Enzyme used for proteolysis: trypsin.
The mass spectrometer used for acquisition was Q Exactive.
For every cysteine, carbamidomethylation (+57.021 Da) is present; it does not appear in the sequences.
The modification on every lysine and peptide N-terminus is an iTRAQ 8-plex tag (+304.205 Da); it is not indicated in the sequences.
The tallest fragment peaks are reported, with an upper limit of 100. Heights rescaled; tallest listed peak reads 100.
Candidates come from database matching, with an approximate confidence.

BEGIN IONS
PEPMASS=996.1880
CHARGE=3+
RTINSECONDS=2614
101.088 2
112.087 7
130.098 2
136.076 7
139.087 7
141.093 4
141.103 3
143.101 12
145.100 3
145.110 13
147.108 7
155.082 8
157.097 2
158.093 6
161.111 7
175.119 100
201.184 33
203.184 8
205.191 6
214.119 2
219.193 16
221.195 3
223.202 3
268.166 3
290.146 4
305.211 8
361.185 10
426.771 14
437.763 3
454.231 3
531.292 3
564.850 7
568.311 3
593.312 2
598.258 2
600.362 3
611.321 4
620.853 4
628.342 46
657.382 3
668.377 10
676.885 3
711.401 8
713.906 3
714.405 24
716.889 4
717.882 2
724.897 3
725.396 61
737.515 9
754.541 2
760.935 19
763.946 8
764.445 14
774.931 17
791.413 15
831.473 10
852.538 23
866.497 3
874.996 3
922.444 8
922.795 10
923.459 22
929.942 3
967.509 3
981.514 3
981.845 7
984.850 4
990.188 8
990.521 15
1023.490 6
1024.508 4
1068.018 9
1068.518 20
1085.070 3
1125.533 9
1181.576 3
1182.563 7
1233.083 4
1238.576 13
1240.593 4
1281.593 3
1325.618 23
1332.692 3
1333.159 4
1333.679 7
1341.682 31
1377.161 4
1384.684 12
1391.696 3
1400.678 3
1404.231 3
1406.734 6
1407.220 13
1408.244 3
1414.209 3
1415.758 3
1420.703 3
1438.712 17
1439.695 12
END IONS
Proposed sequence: unidentified
Measured neutral mass: 2985.542 Da